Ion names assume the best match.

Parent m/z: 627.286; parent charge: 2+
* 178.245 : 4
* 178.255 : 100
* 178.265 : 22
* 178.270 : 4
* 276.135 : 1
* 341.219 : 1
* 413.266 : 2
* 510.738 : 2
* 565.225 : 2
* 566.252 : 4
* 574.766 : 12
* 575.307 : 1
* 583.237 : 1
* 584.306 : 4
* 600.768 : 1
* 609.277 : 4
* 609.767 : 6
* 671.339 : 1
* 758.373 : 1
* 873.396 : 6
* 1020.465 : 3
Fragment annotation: b8 873.40 | b5 584.31 | b9 1020.47 | y5-18 565.23 | b6 671.34 | y5 583.24 | b3 341.22 | b7 758.37
Possible identities:
1. VLQENSSDFQS (90%)
Modifications: none; Theoretical neutral mass: 1252.5572 Da; Intensity explained: 11%; Precursor neutral mass: 1252.557 Da

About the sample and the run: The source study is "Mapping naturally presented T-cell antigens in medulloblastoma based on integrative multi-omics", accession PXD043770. The sample was prepared from Homo sapiens. Sample conditions: material: brain tumor tissue; clinical group: medulloblastoma; extract: HLA class I immunoprecipitation (W6/32). The peptides were not produced by a protease digestion step. Instrument and fragmentation method: Orbitrap Fusion Lumos, CID.